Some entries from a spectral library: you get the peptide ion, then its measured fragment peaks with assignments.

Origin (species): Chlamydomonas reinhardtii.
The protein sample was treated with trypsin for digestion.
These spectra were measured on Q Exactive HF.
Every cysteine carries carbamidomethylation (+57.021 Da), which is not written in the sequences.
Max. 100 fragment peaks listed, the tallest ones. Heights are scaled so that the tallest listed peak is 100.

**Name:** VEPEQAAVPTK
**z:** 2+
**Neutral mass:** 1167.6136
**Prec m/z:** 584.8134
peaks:
102.056,2% "Imm-E"
110.073,1%
129.103,3% "y1-H2O"
130.086,2% "y1-NH3"
147.113,5% "y1"
169.098,1%
171.113,2% "int. AV"
175.120,2%
178.054,1%
181.098,1% "int. PT-H2O"
183.113,2%
185.092,5%
199.108,20% "int. PT"
201.124,24% "a2"
210.025,4%
227.103,21% "int. EP"
229.118,11% "b2"
230.151,2% "y2-H2O"
244.130,3%
244.166,10%
248.161,7% "y2"
254.115,2%
260.087,4%
271.141,6% "int. QAA"
311.137,4%
325.189,2%
327.204,9% "y3-H2O"
331.126,6%
345.213,100% "y3"
348.706,3% "y7-H2O++"
352.197,5%
355.161,38% "int. PEQ"
370.211,5% "int. QAAV"
382.170,4%
395.196,4%
398.204,1%
400.183,5% "int. EQAA"
410.168,1%
426.201,17% "int. PEQA"
444.177,1%
444.282,19% "y4"
452.218,2%
454.238,2%
461.750,2% "y9-H2O++"
462.250,3% "y9-NH3++"
470.259,39%
480.208,10%
493.325,1%
497.236,65% "int. PEQAA"
515.319,16% "y5"
537.232,9%
541.304,6%
568.307,17%
579.279,8%
596.305,52% "int. PEQAAV"
638.353,33%
697.392,33% "y7-NH3"
709.388,17%
714.416,49% "y7"
825.442,17% "y8-H2O"
843.459,58% "y8"
881.447,21%
940.512,64% "y9"
//
Probability correct: 0.99

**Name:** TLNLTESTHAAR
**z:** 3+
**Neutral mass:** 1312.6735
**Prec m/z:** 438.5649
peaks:
101.072,2%
102.056,2% "Imm-E"
110.072,4% "Imm-H"
112.087,1% "Imm-R-NH3"
120.081,2%
125.071,2%
129.103,8%
131.082,2%
136.076,5%
147.113,3%
148.087,1%
152.082,1%
158.093,1% "y1-NH3"
164.082,2%
167.081,1%
171.113,2%
173.129,2%
175.119,11% "y1"
176.083,1%
178.053,5%
183.113,3%
187.144,36% "a2"
192.015,3%
192.999,3%
197.129,3% "b2-H2O"
200.140,10% "int. LN-CO"
203.103,2%
210.025,31%
211.108,1%
212.021,2%
215.139,5% "b2"
228.135,5% "int. LN"
244.166,2%
246.156,3% "y2"
257.163,1%
262.151,1%
266.157,1%
272.173,1%
274.190,1%
278.154,1% "y5++"
288.205,1%
303.180,1%
312.154,2% "b3-NH3"
317.195,6% "y3"
321.670,2% "y6++"
329.186,3% "b3"
359.180,1%
377.188,3% "y7-H2O++"
379.194,1%
383.208,1%
386.205,3%
397.178,2%
409.699,2%
421.199,2%
426.210,2%
428.212,2%
454.252,13% "y4"
457.251,6%
476.251,3%
499.296,11%
516.315,2%
522.286,2%
526.295,2%
542.279,3%
555.301,10% "y5"
570.317,2%
585.311,10%
610.367,3%
642.331,51% "y6"
684.375,7%
753.370,6% "y7-H2O"
771.375,59% "y7"
872.419,100% "y8"
//
Probability correct: 0.99

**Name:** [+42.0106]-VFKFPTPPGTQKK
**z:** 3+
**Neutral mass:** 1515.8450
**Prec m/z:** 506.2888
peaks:
101.060,2%
102.056,1%
105.034,2%
110.072,2%
113.060,1%
114.092,6% "a1"
115.076,2%
120.081,10% "Imm-F"
121.102,3%
123.081,8%
129.102,11% "y1-H2O"
130.087,2% "y1-NH3"
136.076,22%
137.097,3%
139.075,3%
139.112,1%
142.086,2% "b1"
143.118,1%
147.113,4% "y1"
149.060,5%
160.043,1%
167.057,6%
169.085,7%
173.093,4%
175.120,7%
178.053,7%
179.106,2%
191.107,2%
192.015,1%
193.123,2%
194.006,5%
197.131,1%
201.087,5%
207.114,3%
209.118,2%
210.026,34%
210.283,2%
217.135,1%
224.126,1%
229.974,1%
233.078,50%
235.131,8%
238.117,1%
239.090,2%
240.133,4%
248.017,64%
250.155,2%
253.066,9%
254.151,3%
263.167,2%
265.170,2%
267.053,14%
271.076,3%
276.171,15%
282.182,11%
285.064,3%
294.004,34%
295.049,36%
295.152,49%
297.156,16%
299.061,3%
301.059,9%
301.995,5%
304.166,3%
307.150,3%
309.065,8%
310.211,2%
313.062,5%
319.199,8%
325.187,3%
329.701,3% "y6++"
353.219,4%
366.179,3%
369.990,4%
371.981,6%
378.226,12% "y7++"
384.188,14% "int. PGTQ"
398.192,4%
411.997,20%
418.993,62%
420.991,11%
423.241,8% "int. FKF"
471.295,6%
476.868,6%
487.317,26%
489.877,6%
511.311,6%
524.878,90%
529.337,68%
542.891,61%
546.309,20% "b4-H2O"
561.330,7% "y5"
564.319,47% "b4"
600.372,17%
617.290,7%
658.388,100% "y6"
671.409,37%
673.131,10%
755.446,54% "y7"
817.452,12%
//
Probability correct: 0.95

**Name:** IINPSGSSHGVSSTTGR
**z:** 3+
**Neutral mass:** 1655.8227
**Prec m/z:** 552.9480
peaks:
107.061,1%
110.072,4% "Imm-H"
111.056,2%
115.022,3%
121.077,1%
125.071,4%
129.103,4%
132.056,1%
136.081,5%
137.071,2%
138.066,2%
146.072,1%
148.087,4%
152.082,3%
155.081,1%
162.067,2%
165.004,1%
175.119,7% "y1"
178.053,18%
178.097,1%
180.078,1%
183.113,1%
187.097,1%
189.077,2%
192.999,2%
194.031,1%
199.181,18% "a2"
203.093,2%
205.108,1%
206.032,1%
210.026,52%
217.109,2%
221.103,2%
224.101,1%
225.043,2%
227.175,4% "b2"
233.104,2%
239.094,5%
241.091,2%
249.098,3%
252.036,2%
263.116,2%
291.042,2%
313.148,4%
355.070,10%
425.230,5%
428.850,5%
446.868,9%
451.224,6% "y9++"
536.250,7%
545.244,6%
566.770,9% "y12++"
608.300,28% "y6"
610.279,26% "y13++"
631.319,14%
644.276,10%
658.817,47% "y14++"
707.358,15% "y7"
759.376,44%
764.392,100% "y8"
842.409,14%
901.443,19% "y9"
988.460,15%
//
Probability correct: 0.99

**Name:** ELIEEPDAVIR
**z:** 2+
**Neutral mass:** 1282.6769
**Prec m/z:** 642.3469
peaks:
120.081,1%
129.102,2%
136.076,2%
175.119,3% "y1"
178.054,1%
197.129,2%
202.107,2%
210.025,7%
215.139,7% "a2"
216.123,5%
243.134,7% "b2"
298.202,2%
325.161,2%
339.178,1%
383.191,2% "int. PDAV"
392.244,2%
458.308,11% "y4"
485.285,6%
501.224,1%
533.833,1%
564.800,7%
586.823,23%
588.813,19%
590.808,4%
604.835,100%
606.828,61%
608.811,8%
622.843,97%
624.837,69%
626.811,8%
670.389,43% "y6"
700.409,2%
785.877,3%
799.431,24% "y7"
910.457,5% "y8-H2O"
928.473,43% "y8"
983.569,4%
1041.553,14% "y9"
//
Probability correct: 0.99